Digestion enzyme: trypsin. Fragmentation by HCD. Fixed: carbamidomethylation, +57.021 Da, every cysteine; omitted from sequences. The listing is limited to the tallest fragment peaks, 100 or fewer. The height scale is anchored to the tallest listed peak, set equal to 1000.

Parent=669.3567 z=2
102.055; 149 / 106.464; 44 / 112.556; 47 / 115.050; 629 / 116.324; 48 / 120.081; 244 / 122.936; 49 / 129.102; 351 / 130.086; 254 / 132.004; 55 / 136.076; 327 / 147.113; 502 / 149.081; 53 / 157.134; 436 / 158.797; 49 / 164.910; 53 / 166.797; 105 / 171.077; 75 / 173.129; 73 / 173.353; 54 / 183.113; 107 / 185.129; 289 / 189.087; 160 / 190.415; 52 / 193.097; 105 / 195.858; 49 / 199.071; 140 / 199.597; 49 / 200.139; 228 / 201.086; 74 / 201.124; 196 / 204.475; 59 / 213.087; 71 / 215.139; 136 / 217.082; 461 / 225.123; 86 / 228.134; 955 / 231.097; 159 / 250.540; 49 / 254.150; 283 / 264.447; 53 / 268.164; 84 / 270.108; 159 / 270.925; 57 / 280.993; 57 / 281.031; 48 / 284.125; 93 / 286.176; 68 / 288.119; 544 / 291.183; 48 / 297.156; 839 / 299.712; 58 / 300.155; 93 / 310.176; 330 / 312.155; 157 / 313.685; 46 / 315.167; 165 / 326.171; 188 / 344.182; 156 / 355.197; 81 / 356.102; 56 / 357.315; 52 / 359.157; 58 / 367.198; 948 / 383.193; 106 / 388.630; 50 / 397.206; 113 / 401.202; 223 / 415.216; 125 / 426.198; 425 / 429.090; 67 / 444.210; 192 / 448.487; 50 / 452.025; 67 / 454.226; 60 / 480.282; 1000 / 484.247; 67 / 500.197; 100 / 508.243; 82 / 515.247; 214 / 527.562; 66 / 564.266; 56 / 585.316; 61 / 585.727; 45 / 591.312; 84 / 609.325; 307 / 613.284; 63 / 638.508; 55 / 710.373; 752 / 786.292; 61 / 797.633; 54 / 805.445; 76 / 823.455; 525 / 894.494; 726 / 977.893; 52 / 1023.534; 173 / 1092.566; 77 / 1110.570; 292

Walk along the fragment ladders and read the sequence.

Charge 2+ and m/z 669.3567 put the neutral mass of the precursor at 1336.699 Da.

y series, read from the C-terminus, starting from water plus a proton (19.018):
y1 147.113: +128.095 = K
y2 310.176: +163.063 = Y
y3 367.198: +57.022 = G
y4 480.282: +113.084 = L/I
y5 609.325: +129.043 = E
y6 710.373: +101.048 = T
y7 823.455: +113.082 = L/I
y8 894.494: +71.039 = A
y9 1023.534: +129.040 = E
y10 1110.570: +87.036 = S
Between the last y ion and the whole peptide (MH+): 227.14 = perhaps A + R, or L/I + N, or Q + V (order unknown)

b ions: N-terminus first, starting mass one proton (1.007):
b ion 115.050: +114.043 = possibly N, or G + G
b ion 228.134: +113.084 = L/I
b ion 315.167: +87.033 = S
b ion 444.210: +129.043 = E
b ion 515.247: +71.037 = A

So far the sequence reads [gap 114.043]LSEALTELGYK, with masses in place of the unread parts. I and L are not distinguished.

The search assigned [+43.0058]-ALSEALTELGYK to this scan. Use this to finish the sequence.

[+43.0058]-A weighs 114.043, for the gap of 114.043.
Total: 1336.687 Da calculated, 1336.699 Da from the precursor.

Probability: 90%
Fragment assignments:
y1	147.11
y2	310.18
y3	367.20
y4	480.28
y5	609.33
y6	710.37
y7	823.46
y8	894.49
y9	1023.53
y10	1110.57
b1	115.05
b2	228.13
b3	315.17
b4	444.21
b5	515.25
y1-18	129.10
y1-17	130.09
y5-18	591.31
y7-18	805.45
y10-18	1092.57
b3-18	297.16
b4-18	426.20
a2	200.14
AL-28 internal	157.13
LS-28 internal	173.13
LS-18 internal	183.11
AL internal	185.13
SE-28 internal	189.09
SE-18 internal	199.07
EA internal	201.09
LS internal	201.12
TE-18 internal	213.09
LT internal	215.14
SE internal	217.08
TE internal	231.10
ALT-18 internal	268.16
SEA-18 internal	270.11
ALT internal	286.18
SEA internal	288.12
ELG internal	300.16
LTE-18 internal	326.17
LTE internal	344.18
LSEA internal	401.20
EALT internal	415.22
imm. E	102.06
imm. Y	136.08